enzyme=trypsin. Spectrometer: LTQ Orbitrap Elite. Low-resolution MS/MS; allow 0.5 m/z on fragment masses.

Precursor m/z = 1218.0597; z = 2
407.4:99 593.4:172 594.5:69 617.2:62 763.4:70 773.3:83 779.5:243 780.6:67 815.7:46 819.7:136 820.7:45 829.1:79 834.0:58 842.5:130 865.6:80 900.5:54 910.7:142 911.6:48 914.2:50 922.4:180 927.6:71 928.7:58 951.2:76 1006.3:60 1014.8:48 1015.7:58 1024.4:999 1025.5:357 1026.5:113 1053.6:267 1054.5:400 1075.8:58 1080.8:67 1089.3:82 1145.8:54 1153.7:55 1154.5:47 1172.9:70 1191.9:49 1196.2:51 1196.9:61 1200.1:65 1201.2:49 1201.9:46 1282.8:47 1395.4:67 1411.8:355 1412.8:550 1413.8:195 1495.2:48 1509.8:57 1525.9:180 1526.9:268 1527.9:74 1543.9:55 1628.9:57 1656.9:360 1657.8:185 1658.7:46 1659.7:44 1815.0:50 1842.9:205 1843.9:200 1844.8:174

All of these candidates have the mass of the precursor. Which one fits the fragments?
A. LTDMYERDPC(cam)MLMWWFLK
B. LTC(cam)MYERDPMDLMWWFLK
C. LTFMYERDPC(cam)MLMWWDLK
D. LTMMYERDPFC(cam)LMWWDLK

LTDMYERDPC(cam)MLMWWFLK, listed as A. The matched b and y ions number 16 for A, 12 for B, 3 for C and 3 for D.

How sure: confident, 99%
Assignments: 407.4 (y3), 593.4 (y4), 594.5 (y4 13C), 779.5 (y5), 780.6 (y5 13C), 910.7 (y6), 911.6 (y6 13C), 1024.4 (b8), 1025.5 (b8 13C), 1053.6 (y15++), 1411.8 (y10), 1412.8 (b11), 1413.8 (b11 13C), 1509.8 (y11-NH3), 1525.9 (b12), 1526.9 (y11), 1527.9 (y11 13C), 1628.9 (a13), 1656.9 (b13), 1657.8 (b13 13C), 1815.0 (a14), 1842.9 (b14), 1843.9 (b14 13C)